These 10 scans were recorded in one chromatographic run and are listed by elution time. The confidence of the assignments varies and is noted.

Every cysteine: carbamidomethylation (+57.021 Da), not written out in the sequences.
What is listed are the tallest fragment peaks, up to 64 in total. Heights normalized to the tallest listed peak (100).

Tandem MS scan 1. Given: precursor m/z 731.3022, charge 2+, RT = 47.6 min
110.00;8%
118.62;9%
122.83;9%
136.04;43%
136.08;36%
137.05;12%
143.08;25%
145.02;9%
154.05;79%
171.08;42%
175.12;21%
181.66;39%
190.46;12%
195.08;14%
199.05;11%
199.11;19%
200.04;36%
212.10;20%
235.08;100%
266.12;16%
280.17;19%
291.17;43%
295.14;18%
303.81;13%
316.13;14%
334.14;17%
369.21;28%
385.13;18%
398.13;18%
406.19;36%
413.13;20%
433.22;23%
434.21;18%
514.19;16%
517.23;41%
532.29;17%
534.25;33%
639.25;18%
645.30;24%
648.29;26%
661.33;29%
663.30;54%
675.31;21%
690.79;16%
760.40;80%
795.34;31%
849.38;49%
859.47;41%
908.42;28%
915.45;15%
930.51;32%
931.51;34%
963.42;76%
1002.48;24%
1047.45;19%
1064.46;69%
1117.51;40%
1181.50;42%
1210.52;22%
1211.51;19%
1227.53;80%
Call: SM[+15.9949]YTNWEQDGSK (confidence 0.99)
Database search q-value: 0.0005
Protein: MPT51/MPB51 antigen (mpt51, P9WQN7)
Observed mass: 1460.590 Da
Labelled peaks: {"291.17": "y3", "406.19": "y4", "534.25": "y5", "663.30": "y6", "849.38": "y7", "963.42": "y8", "1064.46": "y9", "1227.53": "y10", "235.08": "b2", "398.13": "b3", "517.23": "y5-17", "1047.45": "y9-17", "1210.52": "y10-17", "171.08": "b2-64", "334.14": "b3-64", "136.08": "imm. Y"}

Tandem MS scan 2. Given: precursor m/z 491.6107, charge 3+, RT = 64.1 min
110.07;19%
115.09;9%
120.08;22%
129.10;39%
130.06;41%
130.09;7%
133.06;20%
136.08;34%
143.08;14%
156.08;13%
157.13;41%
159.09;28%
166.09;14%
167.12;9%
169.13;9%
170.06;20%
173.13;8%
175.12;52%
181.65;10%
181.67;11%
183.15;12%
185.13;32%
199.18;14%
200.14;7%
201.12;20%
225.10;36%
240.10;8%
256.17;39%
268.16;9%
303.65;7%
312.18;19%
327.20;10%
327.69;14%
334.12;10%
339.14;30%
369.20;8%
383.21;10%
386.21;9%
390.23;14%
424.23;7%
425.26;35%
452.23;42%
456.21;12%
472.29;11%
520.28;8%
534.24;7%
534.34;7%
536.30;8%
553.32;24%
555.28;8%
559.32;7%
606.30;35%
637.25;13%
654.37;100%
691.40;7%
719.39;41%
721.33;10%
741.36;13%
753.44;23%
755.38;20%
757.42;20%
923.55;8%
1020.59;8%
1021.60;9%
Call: SHNLPGLVTQLHR with an M+1 precursor (confidence 0.99)
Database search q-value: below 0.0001
Protein: Uncharacterized protein Rv0481c (Rv0481c, P9WKV5)
Observed mass: 1471.810 Da (M+1 peak)
Labelled peaks: {"175.12": "y1", "312.18": "y2", "425.26": "y3", "553.32": "y4", "654.37": "y5", "327.69": "y5^2", "753.44": "y6", "923.55": "y8", "1020.59": "y9", "225.10": "b2", "339.14": "b3", "452.23": "b4", "606.30": "b6", "303.65": "b6^2", "719.39": "b7", "536.30": "y4-17", "424.23": "a4", "173.13": "VT-28 internal", "201.12": "VT internal", "268.16": "LPG internal", "110.07": "imm. H", "1021.60": "y9+i"}

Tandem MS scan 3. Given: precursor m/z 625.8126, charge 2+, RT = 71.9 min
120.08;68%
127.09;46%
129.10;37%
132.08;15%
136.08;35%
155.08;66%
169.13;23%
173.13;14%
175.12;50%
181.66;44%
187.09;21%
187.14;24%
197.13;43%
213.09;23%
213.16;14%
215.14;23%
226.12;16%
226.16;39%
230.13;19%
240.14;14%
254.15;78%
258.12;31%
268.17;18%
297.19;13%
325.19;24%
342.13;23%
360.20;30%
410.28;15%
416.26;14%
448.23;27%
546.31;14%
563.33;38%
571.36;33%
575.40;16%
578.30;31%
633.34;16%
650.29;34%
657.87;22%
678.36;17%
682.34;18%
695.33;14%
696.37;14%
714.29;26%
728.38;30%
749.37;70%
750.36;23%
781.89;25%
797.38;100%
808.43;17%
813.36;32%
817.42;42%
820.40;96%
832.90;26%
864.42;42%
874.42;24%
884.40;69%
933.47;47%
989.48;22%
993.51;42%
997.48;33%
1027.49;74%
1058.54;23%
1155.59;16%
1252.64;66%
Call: GPVIAVSDW[+3.9949]M[+15.9949]R (confidence 0.85)
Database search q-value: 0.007
Protein: Pyruvate dehydrogenase E1 component (aceE, P9WIS9)
Observed mass: 1249.611 Da
Labelled peaks: {"175.12": "y1", "714.29": "y5", "813.36": "y6", "884.40": "y7", "997.48": "y8", "155.08": "b2", "254.15": "b3", "448.23": "y3-64", "650.29": "y5-64", "820.40": "y7-64", "127.09": "a2", "226.16": "a3"}

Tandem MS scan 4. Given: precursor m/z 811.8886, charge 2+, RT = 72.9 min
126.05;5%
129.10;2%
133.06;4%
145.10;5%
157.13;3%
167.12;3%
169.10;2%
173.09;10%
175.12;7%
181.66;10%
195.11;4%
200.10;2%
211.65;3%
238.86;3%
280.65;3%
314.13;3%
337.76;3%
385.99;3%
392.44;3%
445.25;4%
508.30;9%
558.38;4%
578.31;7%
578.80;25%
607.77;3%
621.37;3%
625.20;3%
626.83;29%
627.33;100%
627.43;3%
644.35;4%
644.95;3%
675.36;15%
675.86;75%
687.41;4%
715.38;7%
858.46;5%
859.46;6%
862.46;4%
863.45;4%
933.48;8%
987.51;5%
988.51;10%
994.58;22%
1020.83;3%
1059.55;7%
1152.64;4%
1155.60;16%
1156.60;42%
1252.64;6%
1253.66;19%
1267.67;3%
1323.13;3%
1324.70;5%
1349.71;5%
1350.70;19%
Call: M[+15.9949]DPTDLAFAGAAAQAR with an M+1 precursor (confidence 0.70)
Observed mass: 1621.763 Da (M+1 peak)
Labelled peaks: {"175.12": "y1", "445.25": "y4", "644.35": "y7", "715.38": "y8", "862.46": "y9", "933.48": "y10", "627.33": "y7-17", "200.10": "AGA internal", "314.13": "DPT internal"}

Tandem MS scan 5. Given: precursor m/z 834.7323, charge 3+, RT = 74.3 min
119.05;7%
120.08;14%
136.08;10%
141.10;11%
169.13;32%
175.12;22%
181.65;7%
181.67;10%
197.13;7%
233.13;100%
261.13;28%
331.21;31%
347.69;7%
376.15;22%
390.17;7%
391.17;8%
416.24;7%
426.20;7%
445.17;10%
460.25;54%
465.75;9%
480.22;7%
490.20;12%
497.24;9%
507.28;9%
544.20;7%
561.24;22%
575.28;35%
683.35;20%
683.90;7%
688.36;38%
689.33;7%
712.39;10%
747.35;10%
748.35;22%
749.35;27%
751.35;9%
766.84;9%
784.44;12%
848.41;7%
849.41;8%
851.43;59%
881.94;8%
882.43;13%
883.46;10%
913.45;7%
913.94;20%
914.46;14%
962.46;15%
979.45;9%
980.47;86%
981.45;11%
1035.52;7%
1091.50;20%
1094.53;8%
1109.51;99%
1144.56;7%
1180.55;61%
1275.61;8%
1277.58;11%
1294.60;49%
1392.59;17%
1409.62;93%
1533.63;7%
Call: RLFHSAFATEDQSEGM[+15.9949]AAFIEK with an M+1 precursor (confidence 0.50)
Observed mass: 2501.175 Da (M+1 peak)
Labelled peaks: {"882.43": "y8", "712.39": "b6", "465.75": "b8^2", "1275.61": "b11", "497.24": "y9-18^2", "347.69": "b6-18^2", "507.28": "b9-18^2", "120.08": "imm. F"}

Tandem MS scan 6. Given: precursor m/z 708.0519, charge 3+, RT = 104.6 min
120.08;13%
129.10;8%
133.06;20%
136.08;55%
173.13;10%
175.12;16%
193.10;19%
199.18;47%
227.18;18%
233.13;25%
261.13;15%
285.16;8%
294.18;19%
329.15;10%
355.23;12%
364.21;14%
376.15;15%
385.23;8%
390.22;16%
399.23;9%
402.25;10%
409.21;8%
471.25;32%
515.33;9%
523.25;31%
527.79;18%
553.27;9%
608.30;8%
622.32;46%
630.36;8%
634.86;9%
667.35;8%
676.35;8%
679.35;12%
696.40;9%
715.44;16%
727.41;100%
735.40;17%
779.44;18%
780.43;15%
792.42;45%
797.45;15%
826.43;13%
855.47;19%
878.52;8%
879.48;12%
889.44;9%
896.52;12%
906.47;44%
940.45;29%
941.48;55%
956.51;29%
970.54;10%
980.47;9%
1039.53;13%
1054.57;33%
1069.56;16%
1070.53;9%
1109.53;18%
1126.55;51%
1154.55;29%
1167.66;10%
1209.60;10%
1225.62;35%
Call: LLGALNNTVVGYNGLVNDFK with an M+1 precursor (confidence 0.99)
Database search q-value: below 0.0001
Protein: Phospholipase C B (plcB, P9WIB3)
Observed mass: 2121.134 Da (M+1 peak)
Labelled peaks: {"294.18": "y2", "409.21": "y3", "523.25": "y4", "622.32": "y5", "735.40": "y6", "792.42": "y7", "906.47": "y8", "1126.55": "y10", "1225.62": "y11", "227.18": "b2", "355.23": "b4", "696.40": "b7", "797.45": "b8", "896.52": "b9", "129.10": "y1-18", "889.44": "y8-17", "1109.53": "y10-17", "779.44": "b8-18", "199.18": "a2", "285.16": "NGL internal", "329.15": "VND internal", "120.08": "imm. F", "136.08": "imm. Y"}

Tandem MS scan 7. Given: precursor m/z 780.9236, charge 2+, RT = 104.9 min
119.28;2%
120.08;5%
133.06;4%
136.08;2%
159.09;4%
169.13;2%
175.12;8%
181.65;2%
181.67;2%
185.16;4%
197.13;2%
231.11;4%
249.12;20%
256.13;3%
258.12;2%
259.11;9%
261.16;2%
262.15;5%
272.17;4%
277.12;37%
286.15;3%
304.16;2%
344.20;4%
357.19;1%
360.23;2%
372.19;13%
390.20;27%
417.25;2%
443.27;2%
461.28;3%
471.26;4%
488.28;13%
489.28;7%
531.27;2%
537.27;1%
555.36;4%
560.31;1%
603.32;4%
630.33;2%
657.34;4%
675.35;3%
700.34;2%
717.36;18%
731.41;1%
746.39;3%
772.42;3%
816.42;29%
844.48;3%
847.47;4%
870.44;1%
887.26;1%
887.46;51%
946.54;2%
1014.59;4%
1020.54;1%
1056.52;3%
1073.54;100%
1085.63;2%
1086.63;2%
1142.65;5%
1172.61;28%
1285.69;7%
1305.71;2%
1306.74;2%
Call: PGTYGAGLLQLIDSR (confidence 0.90)
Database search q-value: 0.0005
Protein: Cobalamin biosynthesis protein CobN (cobN, O53498)
Observed mass: 1559.833 Da
Labelled peaks: {"175.12": "y1", "262.15": "y2", "731.41": "y6", "844.48": "y7", "1014.59": "y9", "1085.63": "y10", "1142.65": "y11", "1305.71": "y12", "256.13": "b3", "717.36": "b8", "136.08": "imm. Y", "1086.63": "y10+i"}

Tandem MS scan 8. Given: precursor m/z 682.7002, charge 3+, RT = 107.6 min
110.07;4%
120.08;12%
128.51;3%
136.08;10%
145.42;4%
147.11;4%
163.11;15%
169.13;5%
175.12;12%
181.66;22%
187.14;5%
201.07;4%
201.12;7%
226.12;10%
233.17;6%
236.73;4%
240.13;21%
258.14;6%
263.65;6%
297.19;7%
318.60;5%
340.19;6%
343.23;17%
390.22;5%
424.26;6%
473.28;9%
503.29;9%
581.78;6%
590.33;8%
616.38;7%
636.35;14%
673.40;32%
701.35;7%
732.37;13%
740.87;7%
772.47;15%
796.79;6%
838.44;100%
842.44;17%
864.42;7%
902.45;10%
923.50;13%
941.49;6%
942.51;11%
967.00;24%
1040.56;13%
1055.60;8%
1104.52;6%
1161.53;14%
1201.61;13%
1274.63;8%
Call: ISGLPVVDDDGALVGIITNR + a sodium ion in place of a proton (+21.982 Da) (site open) (confidence 0.90)
Protein: Inosine-5'-monophosphate dehydrogenase (guaB, P9WKI7)
Observed mass: 2045.079 Da
Labelled peaks: {"175.12": "y1", "390.22": "y3", "503.29": "y4", "616.38": "y5", "673.40": "y6", "772.47": "y7", "838.44": "y16^2", "923.50": "y18^2", "967.00": "y19^2", "201.12": "b2", "258.14": "b3", "1161.53": "b12", "1274.63": "b13", "240.13": "b3-18"}

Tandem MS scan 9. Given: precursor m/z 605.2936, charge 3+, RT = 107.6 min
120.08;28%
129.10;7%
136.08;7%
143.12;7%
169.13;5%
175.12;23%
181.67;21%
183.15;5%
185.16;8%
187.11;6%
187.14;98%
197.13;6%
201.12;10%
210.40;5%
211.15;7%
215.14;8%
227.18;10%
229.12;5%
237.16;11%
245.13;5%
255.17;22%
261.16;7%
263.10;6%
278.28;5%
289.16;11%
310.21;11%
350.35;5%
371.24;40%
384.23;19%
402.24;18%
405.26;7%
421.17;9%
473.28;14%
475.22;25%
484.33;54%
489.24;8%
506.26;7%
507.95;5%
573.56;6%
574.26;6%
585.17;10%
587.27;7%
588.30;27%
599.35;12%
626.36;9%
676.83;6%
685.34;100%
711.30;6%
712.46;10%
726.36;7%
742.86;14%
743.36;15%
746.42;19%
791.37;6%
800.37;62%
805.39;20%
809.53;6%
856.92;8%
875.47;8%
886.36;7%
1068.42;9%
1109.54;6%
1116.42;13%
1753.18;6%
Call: TLDDPFVEEFDLPVR with a sodium ion in place of a proton (+21.982 Da); the site is not settled (confidence 0.90)
Protein: 3-oxoacyl-[acyl-carrier-protein] synthase 2 (kasB, P9WQD7)
Observed mass: 1812.859 Da
Labelled peaks: {"175.12": "y1", "371.24": "y3", "484.33": "y4", "599.35": "y5", "746.42": "y6", "875.47": "y7", "685.34": "y11^2", "742.86": "y12^2", "800.37": "y13^2", "856.92": "y14^2", "215.14": "b2", "676.83": "y11-17^2", "791.37": "y13-18^2", "197.13": "b2-18", "187.14": "a2", "183.15": "LP-28 internal", "201.12": "LD-28 internal", "211.15": "LP internal", "229.12": "LD internal", "263.10": "FD internal", "310.21": "LPV internal", "120.08": "imm. F", "743.36": "y12^2+i"}

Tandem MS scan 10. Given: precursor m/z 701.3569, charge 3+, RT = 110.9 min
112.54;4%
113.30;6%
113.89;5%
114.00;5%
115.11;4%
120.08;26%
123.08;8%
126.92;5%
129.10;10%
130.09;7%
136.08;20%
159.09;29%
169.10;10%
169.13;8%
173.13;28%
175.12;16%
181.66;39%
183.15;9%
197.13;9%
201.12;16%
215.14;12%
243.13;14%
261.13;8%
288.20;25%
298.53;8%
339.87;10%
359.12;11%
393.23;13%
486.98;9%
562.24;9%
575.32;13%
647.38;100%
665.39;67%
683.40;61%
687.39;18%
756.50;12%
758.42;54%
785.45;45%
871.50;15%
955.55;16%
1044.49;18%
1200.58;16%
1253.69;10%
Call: LELTESDANAWIAAVNDLR with an M+1 precursor (confidence 0.90)
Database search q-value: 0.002
Protein: Oxidative stress regulator AosR (aosR, P9WM25)
Observed mass: 2101.049 Da (M+1 peak)
Labelled peaks: {"175.12": "y1", "288.20": "y2", "687.39": "y6", "758.42": "y7", "871.50": "y8", "243.13": "b2", "1044.49": "b10", "215.14": "a2", "159.09": "imm. W"}

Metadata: The biological source of the sample is Mycobacterium tuberculosis H37Rv. Digestion of the proteins employed trypsin. Acquisition was done on Orbitrap Eclipse.